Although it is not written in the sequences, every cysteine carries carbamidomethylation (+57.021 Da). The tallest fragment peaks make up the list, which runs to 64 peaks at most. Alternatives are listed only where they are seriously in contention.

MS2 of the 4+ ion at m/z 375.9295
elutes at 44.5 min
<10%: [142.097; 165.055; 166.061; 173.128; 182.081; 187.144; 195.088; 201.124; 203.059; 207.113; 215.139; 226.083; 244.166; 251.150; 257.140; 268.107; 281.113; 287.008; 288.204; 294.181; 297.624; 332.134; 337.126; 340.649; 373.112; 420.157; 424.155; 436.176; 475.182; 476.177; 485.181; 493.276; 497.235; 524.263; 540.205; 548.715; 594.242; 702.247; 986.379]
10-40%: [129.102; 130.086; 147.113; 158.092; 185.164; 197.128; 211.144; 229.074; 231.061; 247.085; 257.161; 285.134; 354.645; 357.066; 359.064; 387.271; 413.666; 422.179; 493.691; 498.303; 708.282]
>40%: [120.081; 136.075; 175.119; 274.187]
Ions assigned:
mz,ion
175.12,y1 +R
274.19,y2 +V
387.27,y3 +L
285.13,b2 +FH
594.24,b5 +GHD
297.62,b5++
708.28,b6 +N
354.65,b6++
436.18,b7++ +Y
986.38,b8 +D
493.69,b8++
158.09,y1-NH3
257.16,y2-NH3
498.30,y4-NH3
485.18,b8-NH3++
548.72,b9-H2O++
257.14,a2
195.09,int(HG)
424.16,int(GHDN)
120.08,Imm-F
136.08,Imm-Y
ID: FHGHDNYDQLVR (confidence 0.99)
Modified residues: none
Precursor error: -1.1 ppm
Share of listed intensity explained: 59%
Backbone bonds with an ion: 8 of 11
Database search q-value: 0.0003
Taxon: Homo sapiens
Neutral mass: 1499.689 Da

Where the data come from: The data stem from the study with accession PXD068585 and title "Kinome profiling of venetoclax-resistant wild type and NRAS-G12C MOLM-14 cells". The biological material was derived from Homo sapiens. Enzyme used for proteolysis: trypsin. Acquisition: HCD on Q Exactive HF.